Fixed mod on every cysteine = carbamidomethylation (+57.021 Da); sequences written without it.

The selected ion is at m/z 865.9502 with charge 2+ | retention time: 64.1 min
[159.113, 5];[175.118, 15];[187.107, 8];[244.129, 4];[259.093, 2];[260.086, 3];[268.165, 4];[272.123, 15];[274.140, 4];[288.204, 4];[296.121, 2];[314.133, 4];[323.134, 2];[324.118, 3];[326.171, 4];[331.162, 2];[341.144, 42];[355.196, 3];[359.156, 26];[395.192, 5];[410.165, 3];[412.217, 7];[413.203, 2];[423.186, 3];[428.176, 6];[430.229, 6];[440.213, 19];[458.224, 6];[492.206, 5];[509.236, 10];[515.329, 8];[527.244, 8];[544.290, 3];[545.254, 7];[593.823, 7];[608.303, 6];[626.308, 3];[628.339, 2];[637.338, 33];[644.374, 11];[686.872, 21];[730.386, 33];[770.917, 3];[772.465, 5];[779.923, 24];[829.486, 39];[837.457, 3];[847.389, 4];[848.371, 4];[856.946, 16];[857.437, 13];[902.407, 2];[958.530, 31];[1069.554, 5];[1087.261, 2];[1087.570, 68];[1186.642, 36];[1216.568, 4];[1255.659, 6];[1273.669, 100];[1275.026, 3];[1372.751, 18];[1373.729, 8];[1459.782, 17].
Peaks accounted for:
y1	175.12
y2	288.20
y4	515.33
y5	644.37
y6	772.47
y7	829.49
y8	958.53
y9	1087.57
y9++	544.29
y10	1186.64
y10++	593.82
y11	1273.67
y11++	637.34
y12	1372.75
y12++	686.87
y13	1459.78
y13++	730.39
y14++	779.92
b3	272.12
b4	359.16
b5	458.22
b6	545.25
b9	902.41
b12	1216.57
y9-H2O	1069.55
y11-H2O	1255.66
y11-H2O++	628.34
y14-H2O++	770.92
b4-H2O	341.14
b5-H2O	440.21
b6-H2O	527.24
b7-H2O	626.31
a3	244.13
a4	331.16
a5	430.23
p-H2O++	856.95
p-NH3++	857.44
int VS-CO	159.11
int VS	187.11
int EE	259.09
int SVS	274.14
Best match: GDVSVSVEEGKENLLR
Probability: 99%
Formula: C72H123N21O28
Calculated mass: 1729.8846 Da
Precursor mass error: +0.7 ppm
Explained intensity: 88%
Bonds covered: 13 of 15
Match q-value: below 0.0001
Protein: Bifunctional glutamate/proline--tRNA ligase (EPRS1, Q7SIA2)
Residues: 26-41
Protein's organism: Cricetulus griseus
Measured neutral mass: 1729.886 Da
Residues the ladder does not order: G1-D2, N13-L14

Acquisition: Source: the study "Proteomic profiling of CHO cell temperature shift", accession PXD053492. Taxonomy: Cricetulus griseus. Sample conditions: strain: CHO-K1 (monoclonal antibody producing); material: cells; medium: SFM-II; treatment: temperature shift to 31 °C. Protease: trypsin. Setup: Orbitrap Eclipse, HCD.